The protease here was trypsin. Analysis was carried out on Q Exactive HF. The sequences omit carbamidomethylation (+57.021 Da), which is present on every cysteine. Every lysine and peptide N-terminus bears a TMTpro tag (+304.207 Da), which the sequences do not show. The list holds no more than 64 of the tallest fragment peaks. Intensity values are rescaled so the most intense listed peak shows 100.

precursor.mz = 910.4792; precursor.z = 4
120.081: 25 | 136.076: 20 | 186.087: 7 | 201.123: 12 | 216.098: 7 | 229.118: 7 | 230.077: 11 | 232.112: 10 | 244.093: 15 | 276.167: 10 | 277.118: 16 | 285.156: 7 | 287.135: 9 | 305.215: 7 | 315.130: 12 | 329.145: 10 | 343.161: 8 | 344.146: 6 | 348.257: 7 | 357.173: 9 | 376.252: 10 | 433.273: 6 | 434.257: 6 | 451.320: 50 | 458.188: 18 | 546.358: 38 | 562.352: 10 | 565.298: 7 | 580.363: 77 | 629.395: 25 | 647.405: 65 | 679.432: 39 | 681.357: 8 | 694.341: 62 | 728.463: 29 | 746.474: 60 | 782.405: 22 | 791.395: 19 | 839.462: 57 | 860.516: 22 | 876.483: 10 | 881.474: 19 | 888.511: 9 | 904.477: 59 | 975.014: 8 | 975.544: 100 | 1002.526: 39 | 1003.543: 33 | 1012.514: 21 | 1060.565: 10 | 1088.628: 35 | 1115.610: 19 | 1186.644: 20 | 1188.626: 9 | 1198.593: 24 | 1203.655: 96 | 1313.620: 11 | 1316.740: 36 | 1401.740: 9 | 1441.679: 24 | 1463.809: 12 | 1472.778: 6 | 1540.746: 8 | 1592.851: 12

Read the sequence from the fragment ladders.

A precursor at m/z 910.4792 with charge 4+ means a neutral mass of 3637.888 Da.

y series (read from the C-terminus; start 19.018, water plus a proton):
y1 451.320: +432.302 = K(+304.21)
y2 580.363: +129.043 = E
y3 679.432: +99.069 = V
y4 839.462: +160.030 = C(+57.02)
y5 1002.526: +163.064 = Y
y6 1115.610: +113.084 = L/I
y7 1186.644: +71.034 = A
y9 1401.740: +215.096 = a gap that fits N + T, or Q + S (order open)
y10 1472.778: +71.038 = A
What is left from the last y ion to MH+: 2166.12 = residues left unassigned

b ions: N-terminus first, starting mass one proton (1.007):
b1 376.252: +375.245 = A with the terminal +304.21
b2 433.273: +57.021 = G
b3 546.358: +113.085 = L/I
b4 647.405: +101.047 = T
b5 746.474: +99.069 = V
b6 860.516: +114.042 = N
b7 975.544: +115.028 = D
b8 1088.628: +113.084 = L/I
b9 1203.655: +115.027 = D
b10 1316.740: +113.085 = L/I
b11 1463.809: +147.069 = F
b12 1592.851: +129.042 = E

Between the cleavages of b 1592.851 and y 1472.778, by the precursor mass: 574.27 = residues left unassigned

Putting the steps together: AGLTVNDLDLFE[574.27]A[215.096]ALYCVEK. This is not a full sequence. Leu and Ile weigh the same, so both are written L.

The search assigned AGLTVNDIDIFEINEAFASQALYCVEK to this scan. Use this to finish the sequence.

574.27 Da is INEAF, whose residues add up to 574.275.
215.096 Da is SQ, whose residues add up to 215.091.
Total: 3637.883 Da calculated, 3637.888 Da from the precursor.

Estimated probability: 99%
Peak labels:
m/z 120.08: immonium F
m/z 136.08: immonium Y
m/z 201.12: TV internal
m/z 216.10: SQ internal
m/z 229.12: DI internal
m/z 230.08: ND internal
m/z 244.09: NE internal
m/z 277.12: FE internal
m/z 287.14: ASQ internal
m/z 305.22: cleaved tag
m/z 315.13: NEA internal
m/z 329.15: VND internal
m/z 343.16: NDI internal
m/z 344.15: DID internal
m/z 348.26: a1
m/z 376.25: b1
m/z 433.27: b2
m/z 451.32: y1
m/z 458.19: NDID internal
m/z 546.36: b3
m/z 562.35: y2-H2O
m/z 580.36: y2
m/z 629.40: b4-H2O
m/z 647.41: b4
m/z 679.43: y3
m/z 728.46: b5-H2O
m/z 746.47: b5
m/z 839.46: y4
m/z 860.52: b6
m/z 975.54: b7
m/z 1002.53: y5
m/z 1088.63: b8
m/z 1115.61: y6
m/z 1186.64: y7
m/z 1203.66: b9
m/z 1316.74: b10
m/z 1401.74: y9
m/z 1463.81: b11
m/z 1472.78: y10
m/z 1592.85: b12